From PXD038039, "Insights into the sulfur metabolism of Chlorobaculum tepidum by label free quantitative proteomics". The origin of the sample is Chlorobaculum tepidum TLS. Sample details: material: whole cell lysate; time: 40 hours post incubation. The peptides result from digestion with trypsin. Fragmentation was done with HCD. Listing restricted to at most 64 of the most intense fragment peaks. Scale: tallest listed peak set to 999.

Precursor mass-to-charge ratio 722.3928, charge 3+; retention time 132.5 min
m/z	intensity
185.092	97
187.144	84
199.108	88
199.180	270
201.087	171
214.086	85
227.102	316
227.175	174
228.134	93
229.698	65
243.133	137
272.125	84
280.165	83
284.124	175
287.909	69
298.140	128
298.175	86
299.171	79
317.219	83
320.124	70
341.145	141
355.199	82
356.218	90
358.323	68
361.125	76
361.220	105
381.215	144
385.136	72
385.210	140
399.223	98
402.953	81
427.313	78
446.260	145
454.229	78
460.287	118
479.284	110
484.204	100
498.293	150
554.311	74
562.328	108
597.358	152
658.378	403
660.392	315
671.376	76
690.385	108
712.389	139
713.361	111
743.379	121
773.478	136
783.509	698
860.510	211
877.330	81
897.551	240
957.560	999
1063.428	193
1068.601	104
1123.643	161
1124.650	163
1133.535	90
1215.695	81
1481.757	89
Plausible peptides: {"LLEAAVGPEAEQPSITIEAVK": "99%"}
Mods: none
Calculated monoisotopic mass: 2164.1627 Da
Matched intensity: 43%
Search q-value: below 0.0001
Species: Chlorobaculum tepidum
Order taken from the database: G7-Q12, T16-I17, A19-K21
Labelled peaks: 199.180 (a2+), 227.175 (b2+), 228.134 (int(AVG)), 272.125 (int(EAA)), 280.165 (int(PSI-H2O)), 284.124 (int(GPE)), 298.140 (int(PEA)), 298.175 (int(PSI)), 299.171 (int(AAVG)), 317.219 (y3+), 356.218 (b3+), 385.210 (int(LEAA)), 399.223 (int(PSIT)), 446.260 (y4+), 479.284 (y9++), 498.293 (b5+), 597.358 (b6+), 660.392 (y6+), 773.478 (y7+), 860.510 (y8+), 957.560 (y9+), 1068.601 (y10-NH3+)